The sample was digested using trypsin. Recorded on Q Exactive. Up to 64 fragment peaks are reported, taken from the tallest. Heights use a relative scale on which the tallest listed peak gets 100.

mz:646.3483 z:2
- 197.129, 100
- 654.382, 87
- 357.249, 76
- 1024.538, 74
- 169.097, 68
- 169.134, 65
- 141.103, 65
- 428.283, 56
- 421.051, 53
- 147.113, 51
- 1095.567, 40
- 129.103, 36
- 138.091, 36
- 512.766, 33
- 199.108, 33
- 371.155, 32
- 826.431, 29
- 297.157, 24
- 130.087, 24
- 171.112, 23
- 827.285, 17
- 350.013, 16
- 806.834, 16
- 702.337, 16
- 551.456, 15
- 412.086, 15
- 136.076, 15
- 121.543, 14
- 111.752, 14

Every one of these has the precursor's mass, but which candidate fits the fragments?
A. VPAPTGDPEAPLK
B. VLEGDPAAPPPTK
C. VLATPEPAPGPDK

It is A, VPAPTGDPEAPLK. Series b and y, matched ions: 9 for A, 1 for B and 1 for C.

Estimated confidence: 99%
Peak labels:
129.10 → y1-H2O
130.09 → y1-NH3
141.10 → PA-CO internal
147.11 → y1
169.10 → PA internal
169.13 → a2
171.11 → PT-CO internal
197.13 → b2
199.11 → PT internal
357.25 → y3
371.16 → PTGD internal
428.28 → y4
512.77 → y10(2+)
654.38 → y6
826.43 → y8
1024.54 → y10
1095.57 → y11